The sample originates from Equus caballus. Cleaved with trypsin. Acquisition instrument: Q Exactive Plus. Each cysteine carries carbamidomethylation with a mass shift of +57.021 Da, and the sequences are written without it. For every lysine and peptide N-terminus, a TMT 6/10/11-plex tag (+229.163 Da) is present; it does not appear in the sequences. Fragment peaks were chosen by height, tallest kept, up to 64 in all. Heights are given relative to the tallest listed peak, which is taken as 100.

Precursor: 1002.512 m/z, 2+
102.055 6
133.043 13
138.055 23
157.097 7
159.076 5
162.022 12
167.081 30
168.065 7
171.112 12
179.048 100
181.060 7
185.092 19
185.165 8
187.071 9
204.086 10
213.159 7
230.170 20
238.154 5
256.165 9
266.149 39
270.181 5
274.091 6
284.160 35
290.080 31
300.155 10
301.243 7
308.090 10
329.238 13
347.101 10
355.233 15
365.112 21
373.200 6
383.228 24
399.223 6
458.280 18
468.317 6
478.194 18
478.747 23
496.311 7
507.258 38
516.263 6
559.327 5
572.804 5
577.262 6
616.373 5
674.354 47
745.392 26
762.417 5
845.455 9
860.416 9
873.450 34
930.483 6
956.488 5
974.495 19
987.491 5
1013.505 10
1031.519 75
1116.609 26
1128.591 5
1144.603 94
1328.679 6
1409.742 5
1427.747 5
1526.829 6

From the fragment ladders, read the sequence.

With a charge of 2+, the precursor at m/z 1002.512 amounts to 2003.009 Da as a neutral molecule.

y ladder (C-terminus first), start = water + proton (19.018):
y1 179.048: +160.030 = C(+57.02)
y2 308.090: +129.042 = E
y3 365.112: +57.022 = G
y4 478.194: +113.082 = L/I
y5 577.262: +99.068 = V
y? 860.416: +283.154 = an open gap
From the last y ion to the intact peptide (MH+): 1143.60 = an open gap

For the b series, read from the N-terminus and start from a proton (1.007):
b1 329.238: +328.231 = V with the terminal +229.16
b2 458.280: +129.042 = E
b3 559.327: +101.047 = T
b4 674.354: +115.027 = D
b5 745.392: +71.038 = A
b6 873.450: +128.058 = Q
b7 974.495: +101.045 = T
b8 1031.519: +57.024 = G
b9 1144.603: +113.084 = L/I
b11 1328.679: +184.076 = a gap (could be P + S, in either order)
b12 1427.747: +99.068 = V
b13 1526.829: +99.082 = V

Putting the steps together: VETDAQTGL(184.076 Da)VVLGEC. This is not a full sequence. Read L as L or I.

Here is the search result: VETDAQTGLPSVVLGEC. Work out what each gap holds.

Gap 184.076 -> PS (184.085)
Calculated mass 2003.008 Da; observed 2003.009 Da.

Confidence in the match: 99%
Peaks accounted for:
102.06	immonium E
133.04	immonium C(cam)
157.10	int PS-CO
159.08	int TG
167.08	int PS-H2O
171.11	int GL
179.05	y1
185.09	int PS
185.17	int VL-CO
187.07	int DA
213.16	int VL
230.17	whole tag
266.15	int PSV-H2O
270.18	int VLG
284.16	int PSV
290.08	y2-H2O
300.16	int LGE
301.24	a1
308.09	y2
329.24	b1
347.10	y3-H2O
365.11	y3
383.23	int PSVV
399.22	int VLGE
458.28	b2
478.19	y4
496.31	int PSVVL
559.33	b3
577.26	y5
674.35	b4
745.39	b5
845.46	a6
860.42	y8
873.45	b6
956.49	b7-H2O
974.50	b7
1013.51	b8-H2O
1031.52	b8
1116.61	a9
1144.60	b9
1328.68	b11
1409.74	b12-H2O
1427.75	b12
1526.83	b13